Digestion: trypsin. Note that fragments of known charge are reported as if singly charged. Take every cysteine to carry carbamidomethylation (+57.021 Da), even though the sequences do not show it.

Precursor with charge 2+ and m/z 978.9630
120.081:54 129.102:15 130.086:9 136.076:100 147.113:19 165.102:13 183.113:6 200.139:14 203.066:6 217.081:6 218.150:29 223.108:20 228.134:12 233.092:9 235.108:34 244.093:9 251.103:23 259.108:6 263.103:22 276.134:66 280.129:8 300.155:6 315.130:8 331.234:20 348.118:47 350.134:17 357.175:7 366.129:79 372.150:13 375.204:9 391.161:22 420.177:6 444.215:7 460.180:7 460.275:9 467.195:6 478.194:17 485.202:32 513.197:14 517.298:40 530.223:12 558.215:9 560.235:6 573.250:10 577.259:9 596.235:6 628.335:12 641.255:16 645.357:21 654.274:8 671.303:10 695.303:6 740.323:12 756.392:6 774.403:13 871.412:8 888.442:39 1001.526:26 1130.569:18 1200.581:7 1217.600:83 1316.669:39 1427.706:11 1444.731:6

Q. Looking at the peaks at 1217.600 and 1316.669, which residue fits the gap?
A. A difference of 99.069 is observed; it matches valine (V), residue mass 99.068.

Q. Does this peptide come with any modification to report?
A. Nope.

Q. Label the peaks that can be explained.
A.
- 147.11: y1
- 218.15: y2
- 331.23: y3
- 460.28: y4
- 517.30: y5
- 645.36: y6
- 774.40: y7
- 888.44: y8
- 1001.53: y9
- 1130.57: y10
- 1217.60: y11
- 1316.67: y12
- 1444.73: y13
- 251.10: b2
- 366.13: b3
- 513.20: b4
- 641.26: b5
- 740.32: b6
- 129.10: y1-H2O
- 130.09: y1-NH3
- 200.14: y2-H2O
- 628.34: y6-NH3
- 756.39: y7-H2O
- 871.41: y8-NH3
- 1200.58: y11-NH3
- 1427.71: y13-NH3
- 233.09: b2-H2O
- 348.12: b3-H2O
- 223.11: a2
- 485.20: a4
- 203.07: SD internal
- 217.08: SE internal
- 228.13: QV internal
- 235.11: DF-CO internal
- 244.09: NE internal
- 263.10: DF internal
- 276.13: FQ internal
- 300.16: GEI internal
- 315.13: EQG internal
- 350.13: SDF internal
- 357.18: EIN internal
- 372.15: NEQ internal
- 375.20: FQV internal
- 391.16: DFQ internal
- 478.19: SDFQ internal
- 120.08: F immonium
- 136.08: Y immonium

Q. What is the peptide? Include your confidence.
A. YSDFQVSEINEQGEIAK
Confidence: 99%

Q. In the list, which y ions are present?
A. y1, y2, y3, y4, y5, y6, y7, y8, y9, y10, y11, y12 and y13.

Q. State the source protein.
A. SFRICE_003099 (SFRICE_003099, A0A2H1V0S4, Spodoptera frugiperda), residues 99 to 115 (not unique: other genes encoding it, 2).